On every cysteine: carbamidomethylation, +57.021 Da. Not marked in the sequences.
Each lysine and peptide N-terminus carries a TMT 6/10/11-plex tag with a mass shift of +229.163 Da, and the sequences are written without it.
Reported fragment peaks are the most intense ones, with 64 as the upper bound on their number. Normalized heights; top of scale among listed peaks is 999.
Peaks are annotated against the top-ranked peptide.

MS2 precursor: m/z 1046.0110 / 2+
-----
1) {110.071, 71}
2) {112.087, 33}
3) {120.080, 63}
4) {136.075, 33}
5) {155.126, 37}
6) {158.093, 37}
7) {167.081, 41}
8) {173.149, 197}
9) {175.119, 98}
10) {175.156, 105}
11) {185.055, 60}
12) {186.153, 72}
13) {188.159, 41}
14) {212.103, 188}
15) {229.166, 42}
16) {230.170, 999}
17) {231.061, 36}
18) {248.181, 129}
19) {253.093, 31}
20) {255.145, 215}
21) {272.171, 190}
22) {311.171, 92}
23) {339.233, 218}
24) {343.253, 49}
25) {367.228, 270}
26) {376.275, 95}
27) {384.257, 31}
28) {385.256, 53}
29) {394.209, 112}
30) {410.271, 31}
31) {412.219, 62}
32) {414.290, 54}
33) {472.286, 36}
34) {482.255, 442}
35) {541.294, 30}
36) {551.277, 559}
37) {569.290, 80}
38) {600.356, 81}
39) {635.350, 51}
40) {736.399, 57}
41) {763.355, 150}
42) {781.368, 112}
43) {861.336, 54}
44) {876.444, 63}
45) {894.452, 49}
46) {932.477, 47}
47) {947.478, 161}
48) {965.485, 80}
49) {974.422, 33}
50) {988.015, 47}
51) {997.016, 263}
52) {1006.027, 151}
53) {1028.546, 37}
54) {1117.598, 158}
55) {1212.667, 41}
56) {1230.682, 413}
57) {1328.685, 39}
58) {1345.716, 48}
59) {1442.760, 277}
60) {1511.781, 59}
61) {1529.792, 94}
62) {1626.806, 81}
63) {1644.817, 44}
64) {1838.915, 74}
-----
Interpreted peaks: 110.071 -> imm. H, 112.087 -> imm. R-NH3, 136.075 -> imm. Y, 158.093 -> y1-NH3, 175.119 -> y1, 212.103 -> int. PN, 230.170 -> tag ion, 255.145 -> y2-NH3, 272.171 -> y2, 311.171 -> int. PNV, 339.233 -> a1, 367.228 -> b1, 385.256 -> y3, 412.219 -> int. PNVT, 472.286 -> y4, 482.255 -> b2, 551.277 -> b3-H3PO4, 635.350 -> y5, 736.399 -> y6, 763.355 -> b5-H3PO4, 861.336 -> b5, 876.444 -> b6-H3PO4, 932.477 -> y8-NH3, 947.478 -> b7-H3PO4, 974.422 -> b6, 997.016 -> p-H3PO4²⁺, 1028.546 -> y9-H2O, 1117.598 -> y10, 1212.667 -> y11-H2O, 1230.682 -> y11, 1328.685 -> y12-NH3, 1345.716 -> y12, 1442.760 -> y13, 1511.781 -> y14-H3PO4, 1626.806 -> y15-H3PO4
Candidates, best first:
- HDS[Phospho]PDLAPNVTYSLPR | 99%
Mods: phosphorylation on S3
Precursor mass error: +1.8 ppm
Share of listed intensity explained: 73%
Backbone bonds with an ion: 12 of 15
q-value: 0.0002
From protein: BUD13 homolog (BUD13, Q9BRD0)
Position in protein: 269-284
Organism: Homo sapiens
Order not fixed by the main ion series: A7-V10

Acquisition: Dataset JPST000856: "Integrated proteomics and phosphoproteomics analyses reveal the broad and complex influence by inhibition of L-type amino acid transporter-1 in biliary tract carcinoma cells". Sample organism: Homo sapiens. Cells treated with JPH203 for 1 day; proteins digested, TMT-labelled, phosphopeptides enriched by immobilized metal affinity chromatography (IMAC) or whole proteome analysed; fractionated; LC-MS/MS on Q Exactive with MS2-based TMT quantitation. Conditions of this sample: strain: HuCCT1; material: biliary tract cancer cells; extract: IMAC phosphopeptide enrichment. Cleaved with trypsin. Instrument | Q Exactive.